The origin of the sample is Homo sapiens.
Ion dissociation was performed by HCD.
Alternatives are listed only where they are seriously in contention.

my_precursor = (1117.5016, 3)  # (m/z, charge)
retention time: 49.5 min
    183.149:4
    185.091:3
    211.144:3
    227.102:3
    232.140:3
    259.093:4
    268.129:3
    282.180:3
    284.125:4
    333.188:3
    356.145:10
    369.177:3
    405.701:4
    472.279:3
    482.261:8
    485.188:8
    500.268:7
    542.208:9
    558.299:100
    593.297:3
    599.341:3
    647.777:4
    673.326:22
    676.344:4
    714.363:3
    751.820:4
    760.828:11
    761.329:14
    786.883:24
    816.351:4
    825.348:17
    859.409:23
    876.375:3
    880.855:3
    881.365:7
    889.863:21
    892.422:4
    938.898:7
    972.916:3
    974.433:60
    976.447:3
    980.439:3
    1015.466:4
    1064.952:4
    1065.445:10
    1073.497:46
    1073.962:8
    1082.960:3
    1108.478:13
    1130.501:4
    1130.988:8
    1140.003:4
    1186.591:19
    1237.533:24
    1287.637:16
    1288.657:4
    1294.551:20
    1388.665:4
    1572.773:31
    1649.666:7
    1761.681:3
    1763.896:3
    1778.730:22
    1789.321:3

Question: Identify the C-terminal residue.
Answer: The residue is arginine (R).

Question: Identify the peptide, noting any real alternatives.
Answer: PLAQEHTDSEEGPEEEPSTTLVDWDPQTGR, near certain

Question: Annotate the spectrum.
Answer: 183.149: a2, 185.091: internal PS, 211.144: b2, 227.102: internal PE, 232.140: y2, 259.093: internal EE, 282.180: b3, 284.125: internal EGP, 333.188: y3, 356.145: internal PEE, 485.188: internal PEEE, 500.268: internal PSTTL, 558.299: y5, 599.341: internal PSTTLV, 647.777: b12²⁺, 673.326: y6, 676.344: b6, 751.820: b14-H2O²⁺, 760.828: b14²⁺, 761.329: b14²⁺ isotope, 786.883: y14²⁺, 816.351: b15-H2O²⁺, 825.348: b15²⁺, 859.409: y7, 880.855: b16-H2O²⁺, 881.365: b16-NH3²⁺, 889.863: b16²⁺, 892.422: b8, 972.916: b18-H2O²⁺, 974.433: y8, 980.439: y17²⁺, 1073.497: y9, 1073.962: b20-H2O²⁺, 1082.960: b20²⁺, 1108.478: b10, 1130.501: b21-H2O²⁺, 1130.988: b21-NH3²⁺, 1186.591: y10, 1237.533: b11, 1287.637: y11, 1294.551: b12, 1388.665: y12, 1572.773: y14, 1649.666: b15, 1761.681: b16-NH3, 1778.730: b16